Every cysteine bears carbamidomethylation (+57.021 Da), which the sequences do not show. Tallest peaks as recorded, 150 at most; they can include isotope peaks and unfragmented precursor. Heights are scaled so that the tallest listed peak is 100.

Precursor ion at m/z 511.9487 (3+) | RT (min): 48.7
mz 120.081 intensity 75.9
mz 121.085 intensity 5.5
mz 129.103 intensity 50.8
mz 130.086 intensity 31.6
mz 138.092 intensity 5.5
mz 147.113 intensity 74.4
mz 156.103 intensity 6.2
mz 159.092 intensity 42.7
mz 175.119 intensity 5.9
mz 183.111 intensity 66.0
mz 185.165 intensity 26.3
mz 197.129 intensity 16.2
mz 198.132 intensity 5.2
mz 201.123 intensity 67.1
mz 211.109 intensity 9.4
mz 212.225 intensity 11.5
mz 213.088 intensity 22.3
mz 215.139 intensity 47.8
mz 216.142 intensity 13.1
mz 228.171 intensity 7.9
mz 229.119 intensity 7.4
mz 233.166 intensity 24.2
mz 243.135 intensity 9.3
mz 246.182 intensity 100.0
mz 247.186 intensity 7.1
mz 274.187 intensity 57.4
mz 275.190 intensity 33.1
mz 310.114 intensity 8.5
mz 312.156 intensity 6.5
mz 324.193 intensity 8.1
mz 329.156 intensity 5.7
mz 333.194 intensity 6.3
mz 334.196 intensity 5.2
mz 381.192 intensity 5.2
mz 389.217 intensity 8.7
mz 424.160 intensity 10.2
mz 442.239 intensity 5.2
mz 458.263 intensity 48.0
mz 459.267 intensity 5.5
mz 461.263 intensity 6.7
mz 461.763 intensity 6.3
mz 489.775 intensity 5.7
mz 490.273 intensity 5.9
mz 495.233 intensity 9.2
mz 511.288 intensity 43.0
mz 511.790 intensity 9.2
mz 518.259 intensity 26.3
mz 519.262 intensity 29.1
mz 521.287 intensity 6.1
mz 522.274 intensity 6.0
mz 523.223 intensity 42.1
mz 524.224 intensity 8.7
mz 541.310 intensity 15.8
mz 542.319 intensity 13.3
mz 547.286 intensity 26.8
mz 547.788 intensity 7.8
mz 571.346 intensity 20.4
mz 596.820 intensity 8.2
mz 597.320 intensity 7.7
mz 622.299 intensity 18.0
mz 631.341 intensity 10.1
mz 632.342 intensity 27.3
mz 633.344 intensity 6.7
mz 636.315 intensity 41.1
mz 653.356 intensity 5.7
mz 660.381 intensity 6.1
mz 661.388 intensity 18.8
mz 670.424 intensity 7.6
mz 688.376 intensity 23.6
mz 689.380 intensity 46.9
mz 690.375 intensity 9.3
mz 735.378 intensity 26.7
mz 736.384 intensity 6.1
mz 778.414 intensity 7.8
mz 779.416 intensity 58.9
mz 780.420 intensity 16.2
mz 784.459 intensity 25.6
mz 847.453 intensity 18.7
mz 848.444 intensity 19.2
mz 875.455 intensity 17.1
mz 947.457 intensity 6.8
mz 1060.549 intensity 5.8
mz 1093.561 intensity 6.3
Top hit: EVLVDGHNVLPDVK
Confidence: very high
Could also be: none close
Modifications: none
Chemical formula: C68H112N18O22
Mass error: +2.9 ppm
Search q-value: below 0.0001
Observed mass: 1532.824 Da
Fragment annotation:
| m/z | ion |
|---|---|
| 147.11 | y1 |
| 246.18 | y2 |
| 458.26 | y4 |
| 571.35 | y5 |
| 784.46 | y7 |
| 461.26 | y8 2+ |
| 489.78 | y9 2+ |
| 1093.56 | y10 |
| 547.29 | y10 2+ |
| 596.82 | y11 2+ |
| 653.36 | y12 2+ |
| 229.12 | b2 |
| 129.10 | y1-H2O |
| 130.09 | y1-NH3 |
| 228.17 | y2-H2O |
| 211.11 | b2-H2O |
| 324.19 | b3-H2O |
| 636.32 | b12-NH3 2+ |
| 201.12 | a2 |
| 310.11 | int. DGH |
| 312.16 | int. PDV |
| 424.16 | int. DGHN |
| 247.19 | y2 M+1 |
| 459.27 | y4 M+1 |
| 461.76 | y8 2+ M+1 |
| 490.27 | y9 2+ M+1 |
| 547.79 | y10 2+ M+1 |
| 597.32 | y11 2+ M+1 |
Looks chimeric with: EIFIEDVR/2 at m/z 510.77, with y1 175.12, b2 243.14, y2 274.19, y3 389.22, y4 518.26, y5 631.34, y6 778.41

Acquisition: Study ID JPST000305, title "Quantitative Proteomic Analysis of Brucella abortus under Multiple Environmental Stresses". The specimen is from Brucella abortus. Sample conditions: strain: 104-M; material: cells. Digestion of the proteins employed trypsin. Instrument of acquisition: Q Exactive.